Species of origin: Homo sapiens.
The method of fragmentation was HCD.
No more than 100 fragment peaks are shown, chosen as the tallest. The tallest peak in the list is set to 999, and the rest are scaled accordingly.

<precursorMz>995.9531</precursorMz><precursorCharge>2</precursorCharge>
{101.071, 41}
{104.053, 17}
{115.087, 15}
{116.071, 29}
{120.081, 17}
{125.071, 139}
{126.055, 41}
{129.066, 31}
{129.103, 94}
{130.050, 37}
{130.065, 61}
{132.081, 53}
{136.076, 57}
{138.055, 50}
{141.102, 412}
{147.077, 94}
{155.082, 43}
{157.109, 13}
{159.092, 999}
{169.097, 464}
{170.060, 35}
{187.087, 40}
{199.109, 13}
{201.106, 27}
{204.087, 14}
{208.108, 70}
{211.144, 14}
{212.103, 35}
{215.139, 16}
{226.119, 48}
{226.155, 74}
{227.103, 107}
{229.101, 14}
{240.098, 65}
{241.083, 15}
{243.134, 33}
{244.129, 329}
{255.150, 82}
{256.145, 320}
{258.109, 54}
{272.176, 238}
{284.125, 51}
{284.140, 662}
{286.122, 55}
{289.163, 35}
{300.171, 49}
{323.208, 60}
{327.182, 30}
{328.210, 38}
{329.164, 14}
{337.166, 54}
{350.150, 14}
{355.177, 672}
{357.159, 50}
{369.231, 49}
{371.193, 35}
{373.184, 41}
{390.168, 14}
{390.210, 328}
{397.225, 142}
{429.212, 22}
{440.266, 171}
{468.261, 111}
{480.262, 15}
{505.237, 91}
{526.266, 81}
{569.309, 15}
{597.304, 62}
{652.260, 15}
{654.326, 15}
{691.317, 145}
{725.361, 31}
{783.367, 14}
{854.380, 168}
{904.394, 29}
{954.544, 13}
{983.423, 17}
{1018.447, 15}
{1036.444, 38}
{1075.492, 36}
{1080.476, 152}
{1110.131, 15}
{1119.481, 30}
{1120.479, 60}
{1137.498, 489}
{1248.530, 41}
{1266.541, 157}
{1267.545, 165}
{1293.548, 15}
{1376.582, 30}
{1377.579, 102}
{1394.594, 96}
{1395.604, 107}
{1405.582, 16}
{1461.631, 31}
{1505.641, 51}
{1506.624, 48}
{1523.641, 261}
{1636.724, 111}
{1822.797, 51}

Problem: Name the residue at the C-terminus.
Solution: That is threonine (T).

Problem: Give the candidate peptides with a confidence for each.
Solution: APWIEQEGPEYWDRNT
P(correct): 99%

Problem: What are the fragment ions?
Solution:
101.071	Imm-Q
136.076	Imm-Y
141.102	a2
155.082	int(GP)
159.092	Imm-W
169.097	b2
199.109	int(PE-CO)
215.139	int(IE-CO)
227.103	int(PE)
240.098	int(EQ-H2O)
243.134	int(IE)
256.145	int(PW-CO)
258.109	int(EQ)
272.176	int(WI-CO)
284.125	int(EGP)
284.140	int(PW)
300.171	int(WI)
327.182	a3
337.166	b3-H2O
350.150	int(YW)
355.177	b3
371.193	int(IEQ)
373.184	y3-NH3
390.168	int(PEY)
390.210	y3
397.225	int(PWI)
429.212	int(WIE)
440.266	a4
468.261	b4
505.237	y4
526.266	int(PWIE)
569.309	a5
597.304	b5
654.326	int(PWIEQ)
691.317	y5
725.361	b6
783.367	int(PWIEQE)
854.380	y6
983.423	y7
1080.476	y8
1119.481	y9-H2O
1137.498	y9
1248.530	y10-H2O
1266.541	y10
1267.545	y10 isotope
1376.582	y11-H2O
1377.579	y11-NH3
1394.594	y11
1395.604	y11 isotope
1505.641	y12-H2O
1506.624	y12-NH3
1523.641	y12
1636.724	y13
1822.797	y14

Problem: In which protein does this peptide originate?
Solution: HLA class I histocompatibility antigen, B alpha chain (HLA-B, P01889), residues 73 to 88.